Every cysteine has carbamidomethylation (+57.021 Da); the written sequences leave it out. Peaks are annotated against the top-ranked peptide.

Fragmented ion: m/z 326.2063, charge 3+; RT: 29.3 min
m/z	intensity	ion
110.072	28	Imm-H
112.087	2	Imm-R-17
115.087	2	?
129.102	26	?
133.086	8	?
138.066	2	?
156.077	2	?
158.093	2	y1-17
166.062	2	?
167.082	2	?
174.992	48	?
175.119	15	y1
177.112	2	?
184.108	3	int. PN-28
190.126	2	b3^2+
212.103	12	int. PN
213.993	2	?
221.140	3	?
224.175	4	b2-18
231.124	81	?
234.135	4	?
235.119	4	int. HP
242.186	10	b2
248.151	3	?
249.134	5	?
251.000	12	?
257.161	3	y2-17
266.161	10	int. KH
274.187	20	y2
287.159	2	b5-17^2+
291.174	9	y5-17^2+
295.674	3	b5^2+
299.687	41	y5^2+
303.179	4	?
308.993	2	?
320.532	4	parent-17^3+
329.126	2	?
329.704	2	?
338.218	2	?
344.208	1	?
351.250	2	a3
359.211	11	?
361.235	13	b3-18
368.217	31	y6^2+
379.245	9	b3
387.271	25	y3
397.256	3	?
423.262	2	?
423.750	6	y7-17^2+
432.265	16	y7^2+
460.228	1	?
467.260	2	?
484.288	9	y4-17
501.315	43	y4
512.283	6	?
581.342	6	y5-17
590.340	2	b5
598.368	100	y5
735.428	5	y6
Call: LKHPNIVR
Confidence in the match: 75%
Other possibilities: IKHPNLVR (25%)
Observed mass: 975.597 Da

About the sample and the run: Sample source (organism): Homo sapiens. Fragmentation | HCD.